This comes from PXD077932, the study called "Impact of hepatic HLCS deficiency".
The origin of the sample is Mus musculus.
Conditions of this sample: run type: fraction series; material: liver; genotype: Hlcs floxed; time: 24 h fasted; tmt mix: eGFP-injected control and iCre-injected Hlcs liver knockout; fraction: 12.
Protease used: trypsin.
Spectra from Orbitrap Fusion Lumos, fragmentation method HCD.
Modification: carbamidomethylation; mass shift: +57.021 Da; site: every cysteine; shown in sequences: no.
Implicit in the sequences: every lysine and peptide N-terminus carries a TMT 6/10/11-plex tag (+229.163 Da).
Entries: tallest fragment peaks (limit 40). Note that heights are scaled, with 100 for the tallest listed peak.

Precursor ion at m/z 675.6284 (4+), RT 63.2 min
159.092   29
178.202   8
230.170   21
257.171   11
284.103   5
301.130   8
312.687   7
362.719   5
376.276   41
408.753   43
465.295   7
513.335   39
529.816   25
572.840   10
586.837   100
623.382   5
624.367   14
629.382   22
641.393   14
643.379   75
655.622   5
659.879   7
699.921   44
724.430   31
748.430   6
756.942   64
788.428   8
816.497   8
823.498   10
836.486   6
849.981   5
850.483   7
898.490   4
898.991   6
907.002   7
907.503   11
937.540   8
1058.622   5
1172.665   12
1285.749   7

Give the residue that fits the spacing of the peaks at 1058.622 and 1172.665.
The distance between the peaks is 114.043, which fits the residue mass of asparagine (N), 114.043.

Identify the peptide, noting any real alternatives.
1) KNDIENILNWNVM[Oxidation]QHK	high, 99%

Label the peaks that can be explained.
| m/z | ion |
|---|---|
| 376.276 | y(1)+ +K |
| 513.335 | y(2)+ +H |
| 257.171 | y(2)++ |
| 641.393 | y(3)+ +Q |
| 788.428 | y(4)+ +M[Oxidation] |
| 816.497 | b(3)+ +KND |
| 408.753 | b(3)++ |
| 465.295 | b(4)++ +I |
| 1058.622 | b(5)+ +E |
| 529.816 | b(5)++ |
| 1172.665 | b(6)+ +N |
| 586.837 | b(6)++ |
| 1285.749 | b(7)+ +I |
| 643.379 | b(7)++ |
| 699.921 | b(8)++ +L |
| 756.942 | b(9)++ +N |
| 849.981 | b(10)++ +W |
| 907.002 | b(11)++ +N |
| 623.382 | y(3)-H2O+ |
| 624.367 | y(3)-NH3+ |
| 312.687 | y(3)-NH3++ |
| 724.430 | y(4)-CH4SO+ |
| 823.498 | y(5)-CH4SO+ |
| 937.540 | y(6)-CH4SO+ |
| 748.430 | b(9)-NH3++ |
| 898.490 | b(11)-NH3++ |
| 301.130 | internal-NW |
| 159.092 | imm. W |
| 230.170 | whole tag |
| 850.483 | b(10)++ iso1 |
| 898.991 | b(11)-NH3++ iso1 |
| 907.503 | b(11)++ iso1 |

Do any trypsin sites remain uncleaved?
Yes, 1: after K1.

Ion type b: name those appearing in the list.
b3, b4, b5, b6, b7, b8, b9, b10 and b11.

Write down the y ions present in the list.
y1, y2, y3 and y4.

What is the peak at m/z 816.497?
That peak, m/z 816.497, is b(3)+: the first 3 residues (KND), charge 1+.